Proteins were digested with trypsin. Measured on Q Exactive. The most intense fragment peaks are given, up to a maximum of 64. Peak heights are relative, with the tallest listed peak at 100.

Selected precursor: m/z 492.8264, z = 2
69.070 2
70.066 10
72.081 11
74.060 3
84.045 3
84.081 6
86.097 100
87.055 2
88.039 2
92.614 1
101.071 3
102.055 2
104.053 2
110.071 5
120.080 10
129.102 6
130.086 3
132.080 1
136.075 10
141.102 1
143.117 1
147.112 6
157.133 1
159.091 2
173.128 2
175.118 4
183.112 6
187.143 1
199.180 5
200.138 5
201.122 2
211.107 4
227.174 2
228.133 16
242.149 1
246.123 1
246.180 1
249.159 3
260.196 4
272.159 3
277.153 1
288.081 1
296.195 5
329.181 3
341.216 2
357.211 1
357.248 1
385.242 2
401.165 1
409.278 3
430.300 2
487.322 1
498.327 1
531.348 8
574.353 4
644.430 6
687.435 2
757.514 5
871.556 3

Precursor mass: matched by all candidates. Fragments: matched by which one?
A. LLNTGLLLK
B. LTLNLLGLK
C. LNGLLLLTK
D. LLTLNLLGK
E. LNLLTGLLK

The answer is LNLLTGLLK, option E. Totals of matched b and y ions: 6 for A, 4 for B, 4 for C, 4 for D and 9 for E.

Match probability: 99%
Interpreted peaks:
ion	m/z
y1	147.112
y2	260.196
y4	430.300
y5	531.348
y6	644.430
y7	757.514
y8	871.556
b2	228.133
b3	341.216
y1-H2O	129.102
y1-NH3	130.086
b2-NH3	211.107
a2	200.138
internal LL-CO	199.180
internal LL	227.174
internal LTG	272.159
internal LLTG	385.242
T immonium	74.060
K-NH3 immonium	84.081
L/I immonium	86.097
N immonium	87.055